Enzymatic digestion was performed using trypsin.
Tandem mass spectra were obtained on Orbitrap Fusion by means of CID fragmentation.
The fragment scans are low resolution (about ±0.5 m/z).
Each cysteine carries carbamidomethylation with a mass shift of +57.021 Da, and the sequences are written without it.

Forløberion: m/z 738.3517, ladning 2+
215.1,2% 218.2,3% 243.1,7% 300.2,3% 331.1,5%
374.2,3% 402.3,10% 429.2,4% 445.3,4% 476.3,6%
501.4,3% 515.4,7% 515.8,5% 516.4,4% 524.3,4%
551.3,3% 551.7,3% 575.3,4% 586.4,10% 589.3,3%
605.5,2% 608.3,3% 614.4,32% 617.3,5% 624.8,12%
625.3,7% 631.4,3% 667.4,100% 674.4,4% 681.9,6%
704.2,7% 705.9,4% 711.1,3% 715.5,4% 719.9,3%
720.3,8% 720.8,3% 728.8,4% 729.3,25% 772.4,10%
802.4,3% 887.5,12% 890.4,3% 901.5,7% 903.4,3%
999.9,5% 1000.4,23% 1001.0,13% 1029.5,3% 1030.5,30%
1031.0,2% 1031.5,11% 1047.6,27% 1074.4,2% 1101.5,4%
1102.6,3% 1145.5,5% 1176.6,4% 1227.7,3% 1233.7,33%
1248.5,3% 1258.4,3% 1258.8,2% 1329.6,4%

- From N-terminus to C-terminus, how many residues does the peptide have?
  Its length is 14 residues.

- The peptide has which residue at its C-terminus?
  The residue is lysine (K).

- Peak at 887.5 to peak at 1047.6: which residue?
  The distance between the peaks is 160.1, which fits the residue mass of cysteine (C) with carbamidomethylation, 160.0.

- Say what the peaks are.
  215.1,a2
218.2,y2
243.1,b2
300.2,b3
331.1,y3
402.3,y4
429.2,b4
515.4,y5
524.3,y10^2
586.4,y6
589.3,b5
617.3,y12^2
681.9,y13^2
704.2,b6
715.5,y7
729.3,parent-H2O^2
772.4,y8
887.5,y9
890.4,b8
1029.5,y10-H2O
1030.5,y10-NH3
1047.6,y10
1074.4,b10
1145.5,b11
1176.6,y11
1233.7,y12
1258.4,b12
1329.6,b13

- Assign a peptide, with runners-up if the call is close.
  {"LEGECDGEALALAK": "99%"}